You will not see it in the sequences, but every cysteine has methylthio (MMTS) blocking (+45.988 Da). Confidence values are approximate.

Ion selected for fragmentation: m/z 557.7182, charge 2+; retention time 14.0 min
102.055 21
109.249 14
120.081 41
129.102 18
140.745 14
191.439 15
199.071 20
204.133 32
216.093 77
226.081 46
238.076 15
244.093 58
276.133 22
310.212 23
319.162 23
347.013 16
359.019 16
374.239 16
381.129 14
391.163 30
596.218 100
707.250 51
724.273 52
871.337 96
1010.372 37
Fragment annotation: [(204.133, "y2 +GK"), (319.162, "y3 +D"), (596.218, "y5 +CQ"), (724.273, "y6 +Q"), (871.337, "y7 +F"), (244.093, "b2 +NE"), (391.163, "b3 +F"), (129.102, "y1-H2O"), (707.250, "y6-NH3"), (226.081, "b2-H2O"), (276.133, "internal FQ"), (102.055, "immonium E"), (120.081, "immonium F")]
Peptide: NEFQCQDGK, probability 0.99
Mods: only the fixed ones | Theoretical neutral mass: 1113.4219 Da | Cleavages seen: 5 of 8 | Source protein: Low-density lipoprotein receptor (LDLR, P01130) | Residues: 30-38 | Protein's organism: Homo sapiens | Stretches of unproven order: N1-E2, C5-Q6, G8-K9

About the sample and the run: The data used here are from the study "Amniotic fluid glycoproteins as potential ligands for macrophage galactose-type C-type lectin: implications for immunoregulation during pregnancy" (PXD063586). Material from Homo sapiens was analysed. Experimental condition: material: amniotic fluid. enzyme=trypsin. Measurements were performed with Orbitrap Exploris 480 as the instrument.